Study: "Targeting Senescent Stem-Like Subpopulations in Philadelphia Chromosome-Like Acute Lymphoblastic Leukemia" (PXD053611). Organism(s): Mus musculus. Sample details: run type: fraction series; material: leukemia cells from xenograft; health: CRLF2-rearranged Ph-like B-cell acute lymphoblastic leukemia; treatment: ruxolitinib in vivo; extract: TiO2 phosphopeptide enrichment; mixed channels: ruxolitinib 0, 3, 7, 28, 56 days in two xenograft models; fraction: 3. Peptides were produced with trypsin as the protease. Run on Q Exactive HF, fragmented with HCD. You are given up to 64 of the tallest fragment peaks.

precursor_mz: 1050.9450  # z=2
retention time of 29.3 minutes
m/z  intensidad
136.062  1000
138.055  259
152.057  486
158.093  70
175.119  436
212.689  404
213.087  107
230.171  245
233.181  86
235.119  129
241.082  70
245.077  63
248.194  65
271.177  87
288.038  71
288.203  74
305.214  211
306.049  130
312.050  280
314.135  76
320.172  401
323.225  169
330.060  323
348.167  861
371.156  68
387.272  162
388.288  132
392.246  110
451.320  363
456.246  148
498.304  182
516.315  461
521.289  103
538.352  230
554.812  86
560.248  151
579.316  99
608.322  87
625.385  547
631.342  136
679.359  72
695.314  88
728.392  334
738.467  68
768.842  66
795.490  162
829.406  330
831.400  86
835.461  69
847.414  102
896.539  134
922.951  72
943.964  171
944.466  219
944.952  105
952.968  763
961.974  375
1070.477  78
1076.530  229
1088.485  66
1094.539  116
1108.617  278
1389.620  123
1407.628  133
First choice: [+304.2071]-SESARGS[+79.9663]DS[+79.9663]EDEVLR 98%
Modifications: a TMTpro tag on the N-terminus, phosphorylation on S7 and phosphorylation on S9 | Formula: C71[13C]7H132N22[15N]2O39P2 | Precursor mass error: +1.0 ppm | Intensity explained: 21% | Backbone bonds with an ion: 10 of 14 | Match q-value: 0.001 | Source protein: RNA polymerase-associated protein LEO1 (Leo1, Q5XJE5) | Protein's organism: Mus musculus | Order taken from the database: G6-E10
Fragment annotation: 175.119 is y1, 288.203 is y2, 387.272 is y3, 516.315 is y4, 631.342 is y5, 392.246 is b1, 521.289 is b2, 608.322 is b3, 679.359 is b4, 835.461 is b5, 158.093 is y1-NH3, 271.177 is y2-NH3, 498.304 is y4-H2O, 829.406 is y7-H3PO4, 1076.530 is b8-H3PO4, 305.214 is cleaved tag